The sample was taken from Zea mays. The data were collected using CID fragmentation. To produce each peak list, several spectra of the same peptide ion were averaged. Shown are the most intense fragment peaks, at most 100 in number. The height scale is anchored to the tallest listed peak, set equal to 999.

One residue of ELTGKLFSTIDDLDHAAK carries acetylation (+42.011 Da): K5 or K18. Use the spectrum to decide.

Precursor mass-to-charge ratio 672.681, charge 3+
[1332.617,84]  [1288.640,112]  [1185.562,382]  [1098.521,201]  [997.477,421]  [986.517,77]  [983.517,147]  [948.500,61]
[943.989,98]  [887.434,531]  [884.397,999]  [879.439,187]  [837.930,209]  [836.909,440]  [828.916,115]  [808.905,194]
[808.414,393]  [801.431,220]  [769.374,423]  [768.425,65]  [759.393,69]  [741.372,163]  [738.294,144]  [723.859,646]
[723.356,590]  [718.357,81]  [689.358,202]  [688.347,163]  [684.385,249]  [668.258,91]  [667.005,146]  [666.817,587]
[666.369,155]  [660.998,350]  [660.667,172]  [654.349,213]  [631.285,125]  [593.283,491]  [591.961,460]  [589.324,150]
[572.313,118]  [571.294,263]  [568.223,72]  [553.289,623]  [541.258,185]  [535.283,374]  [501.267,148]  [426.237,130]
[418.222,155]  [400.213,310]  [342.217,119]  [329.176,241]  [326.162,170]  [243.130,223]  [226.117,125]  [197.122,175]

Putting the modification on K5 matches y12++ at 666.817, y13++ at 723.356 and y8 at 884.397; putting it on K18 does not. K5 is the site: ELTGK[Acetyl]LFSTIDDLDHAAK.

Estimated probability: 99%
Labelled peaks:
| m/z | ion |
|---|---|
| 426.237 | y4 |
| 541.258 | y5 |
| 654.349 | y6 |
| 769.374 | y7 |
| 884.397 | y8 |
| 997.477 | y9 |
| 1098.521 | y10 |
| 1185.562 | y11 |
| 593.283 | y11++ |
| 1332.617 | y12 |
| 666.817 | y12++ |
| 723.356 | y13++ |
| 808.414 | y14++ |
| 836.909 | y15++ |
| 887.434 | y16++ |
| 591.961 | y16+++ |
| 943.989 | y17++ |
| 243.130 | b2 |
| 571.294 | b5 |
| 684.385 | b6 |
| 326.162 | b3-H2O |
| 553.289 | b5-H2O |
| 666.369 | b6-H2O |
| 501.267 | b9-H2O++ |
| 667.005 | p-NH3+++ |
| 329.176 | int. TGK[Acetyl] |
| 723.859 | y13++ M+1 |
| 808.905 | y14++ M+1 |